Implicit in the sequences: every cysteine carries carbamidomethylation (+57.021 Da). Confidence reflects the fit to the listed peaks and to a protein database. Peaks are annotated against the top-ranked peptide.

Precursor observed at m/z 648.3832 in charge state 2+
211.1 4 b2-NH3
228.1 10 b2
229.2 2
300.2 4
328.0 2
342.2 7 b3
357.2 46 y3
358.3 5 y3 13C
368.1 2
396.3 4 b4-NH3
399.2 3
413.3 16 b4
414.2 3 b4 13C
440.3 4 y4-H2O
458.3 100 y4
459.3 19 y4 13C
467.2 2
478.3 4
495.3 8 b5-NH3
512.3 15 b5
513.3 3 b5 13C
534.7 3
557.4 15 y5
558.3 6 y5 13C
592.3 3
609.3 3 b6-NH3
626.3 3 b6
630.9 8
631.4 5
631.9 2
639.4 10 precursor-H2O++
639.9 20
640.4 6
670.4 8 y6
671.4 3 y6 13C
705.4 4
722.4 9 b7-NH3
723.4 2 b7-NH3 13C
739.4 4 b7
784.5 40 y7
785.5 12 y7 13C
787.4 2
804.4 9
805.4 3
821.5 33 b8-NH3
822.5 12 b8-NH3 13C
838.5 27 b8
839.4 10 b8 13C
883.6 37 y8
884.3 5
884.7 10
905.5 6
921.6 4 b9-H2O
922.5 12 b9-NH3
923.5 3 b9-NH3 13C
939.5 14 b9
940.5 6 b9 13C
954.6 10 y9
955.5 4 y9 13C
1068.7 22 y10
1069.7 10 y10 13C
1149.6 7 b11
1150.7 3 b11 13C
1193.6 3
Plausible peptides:
* LNNAVNLVTPLK	0.99
Precursor error: -7.0 ppm
Matched intensity: 84%
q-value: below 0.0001
Species: Prymnesium parvum
Observed mass: 1294.752 Da

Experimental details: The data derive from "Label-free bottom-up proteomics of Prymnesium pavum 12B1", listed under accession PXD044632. Sample organism: Prymnesium parvum. Conditions of this sample: strain: 12B1; material: lyophilized cell pellet; extract: tryptic peptides (urea/SDS lysate). Proteolytic enzyme: trypsin. Acquisition details: instrument Orbitrap Fusion, fragmentation CID. MS2 resolution: low (0.5 m/z tolerance).